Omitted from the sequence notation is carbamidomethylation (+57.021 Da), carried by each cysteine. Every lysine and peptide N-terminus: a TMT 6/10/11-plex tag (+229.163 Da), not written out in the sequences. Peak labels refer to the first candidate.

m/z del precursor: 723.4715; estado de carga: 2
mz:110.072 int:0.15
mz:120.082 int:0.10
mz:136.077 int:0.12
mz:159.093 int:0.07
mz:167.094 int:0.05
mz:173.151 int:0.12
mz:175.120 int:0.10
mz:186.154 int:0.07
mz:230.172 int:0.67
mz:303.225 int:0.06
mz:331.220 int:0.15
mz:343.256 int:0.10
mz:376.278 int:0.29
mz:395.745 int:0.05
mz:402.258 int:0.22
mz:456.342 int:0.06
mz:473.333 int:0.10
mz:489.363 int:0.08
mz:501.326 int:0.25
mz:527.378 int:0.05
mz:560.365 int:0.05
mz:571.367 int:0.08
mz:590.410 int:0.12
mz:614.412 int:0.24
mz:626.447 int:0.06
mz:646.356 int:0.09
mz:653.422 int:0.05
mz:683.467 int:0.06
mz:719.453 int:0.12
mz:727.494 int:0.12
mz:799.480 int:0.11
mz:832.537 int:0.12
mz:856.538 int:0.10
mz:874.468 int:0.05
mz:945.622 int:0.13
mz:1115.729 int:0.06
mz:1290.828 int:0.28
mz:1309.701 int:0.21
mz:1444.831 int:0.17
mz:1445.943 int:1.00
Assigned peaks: 376.278 is y1; 489.363 is y2; 590.410 is y3; 719.453 is y4; 832.537 is y5; 945.622 is y6; 1115.729 is y8; 331.220 is b1; 402.258 is b2; 501.326 is b3; 614.412 is b4; 727.494 is b5; 856.538 is b6; 303.225 is a1; 473.333 is a3; 1445.943 is p; 230.172 is tag ion
Likeliest peptide: TAVLIETLK
Reliability: 0.99
Modifications: only the fixed ones
Theoretical neutral mass: 1444.9271 Da
Precursor mass error: +1.0 ppm
Matched intensity: 63%
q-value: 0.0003
Source protein: Adenosylhomocysteinase (ahcY, Q0KF25)
Neutral mass: 1444.928 Da
Order taken from the database: none

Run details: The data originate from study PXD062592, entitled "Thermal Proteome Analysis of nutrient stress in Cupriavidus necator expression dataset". The sample analysed here came from Cupriavidus necator H16. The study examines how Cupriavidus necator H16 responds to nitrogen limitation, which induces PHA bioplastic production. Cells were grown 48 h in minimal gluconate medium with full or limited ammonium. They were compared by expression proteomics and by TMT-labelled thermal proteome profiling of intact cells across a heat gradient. Experimental condition: strain: H16; material: cells. The enzyme used for digestion was trypsin. Spectrometer: Q Exactive. Processing: isotope clusters collapsed and converted to charge 1; other peaks left as measured.